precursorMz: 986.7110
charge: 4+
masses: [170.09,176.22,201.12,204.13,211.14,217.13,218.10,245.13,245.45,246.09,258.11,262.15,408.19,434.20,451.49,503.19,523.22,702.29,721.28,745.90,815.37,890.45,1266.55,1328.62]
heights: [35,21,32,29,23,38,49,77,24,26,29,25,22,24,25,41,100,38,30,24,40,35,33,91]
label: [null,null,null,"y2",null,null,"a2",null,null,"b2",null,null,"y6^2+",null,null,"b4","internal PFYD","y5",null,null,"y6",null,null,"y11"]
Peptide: NMQEPIALHEMDTSNGVLLPFYDPDTSIIYLC(+119.00)GK (prob. 40%) / anything else (prob. 60%)

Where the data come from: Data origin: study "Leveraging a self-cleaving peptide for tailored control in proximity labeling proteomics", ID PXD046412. This one is from Homo sapiens. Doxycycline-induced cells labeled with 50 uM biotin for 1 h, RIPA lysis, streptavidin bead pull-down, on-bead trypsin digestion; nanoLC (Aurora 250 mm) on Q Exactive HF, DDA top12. Conditions of this sample: material: cells; extract: streptavidin pull-down of biotinylated proteins. The sample was digested using trypsin. The instrument was Q Exactive HF. Where isotope peaks gave a fragment's charge, it was converted to its singly charged m/z.